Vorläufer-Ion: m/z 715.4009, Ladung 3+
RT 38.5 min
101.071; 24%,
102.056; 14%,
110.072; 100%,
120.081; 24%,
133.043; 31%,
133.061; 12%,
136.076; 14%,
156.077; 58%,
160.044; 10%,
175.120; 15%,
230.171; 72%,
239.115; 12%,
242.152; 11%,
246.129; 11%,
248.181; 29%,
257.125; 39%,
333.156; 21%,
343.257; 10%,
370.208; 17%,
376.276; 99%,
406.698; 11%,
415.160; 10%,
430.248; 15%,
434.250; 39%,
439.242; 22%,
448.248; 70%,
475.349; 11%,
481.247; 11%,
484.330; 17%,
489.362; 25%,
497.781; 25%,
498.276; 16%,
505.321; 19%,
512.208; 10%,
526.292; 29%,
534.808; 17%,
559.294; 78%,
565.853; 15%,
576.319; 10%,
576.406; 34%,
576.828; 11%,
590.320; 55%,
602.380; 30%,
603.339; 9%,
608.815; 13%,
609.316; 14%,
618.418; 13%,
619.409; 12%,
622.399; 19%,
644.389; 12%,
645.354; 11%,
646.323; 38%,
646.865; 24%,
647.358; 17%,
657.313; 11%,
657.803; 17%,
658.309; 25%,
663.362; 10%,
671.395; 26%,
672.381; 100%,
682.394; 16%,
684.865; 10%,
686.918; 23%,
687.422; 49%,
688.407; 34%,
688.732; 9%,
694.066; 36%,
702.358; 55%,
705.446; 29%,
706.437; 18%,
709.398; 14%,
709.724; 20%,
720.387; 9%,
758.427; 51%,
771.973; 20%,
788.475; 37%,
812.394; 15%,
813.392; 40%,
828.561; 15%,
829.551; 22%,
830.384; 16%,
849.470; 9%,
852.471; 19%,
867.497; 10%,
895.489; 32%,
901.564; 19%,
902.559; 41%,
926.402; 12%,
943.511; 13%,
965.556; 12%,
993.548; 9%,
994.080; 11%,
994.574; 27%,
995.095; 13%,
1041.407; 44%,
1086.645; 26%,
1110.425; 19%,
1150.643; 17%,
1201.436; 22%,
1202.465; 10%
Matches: {"[TMT6plex]-AQLESHVGQLM[Oxidation]ESLK[TMT6plex]": "very high, 99%"}
Mods: a TMT 6/10/11-plex tag on the N-terminus, oxidation on M11 and a TMT 6/10/11-plex tag on K15 | Explained intensity: 40% | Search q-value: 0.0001 | From protein: Golgin subfamily A member 2 (Golga2, Q62839) | Residues: 373-387 | Protein's organism: Rattus norvegicus | Residues whose order the peaks leave open: A1-E4, E12-S13
Explained peaks: 101.071 [Imm-Q]; 102.056 [Imm-E]; 110.072 [Imm-H]; 230.171 [intact tag]; 376.276 [y1]; 439.242 [b6-H2O++]; 448.248 [b6++]; 489.362 [y2]; 497.781 [b7++]; 526.292 [b8++]; 590.320 [b9++]; 646.865 [b10++]; 671.395 [b4]; 687.422 [y4-H2O]; 688.407 [y4-NH3]; 694.066 [prec-CH4SO+++]; 709.398 [prec-H2O+++]; 709.724 [prec-NH3+++]; 720.387 [b11++]; 758.427 [b5]; 788.475 [y5-CH4SO]; 849.470 [y13-H2O++]; 852.471 [y5]; 867.497 [a6]; 895.489 [b6]; 901.564 [y6-CH4SO]; 965.556 [y6]; 1086.645 [y8-CH4SO]; 1150.643 [y8]

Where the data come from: The specimen is from Rattus norvegicus. The peptides result from digestion with trypsin. Note that the data were acquired on Q Exactive HF with HCD fragmentation.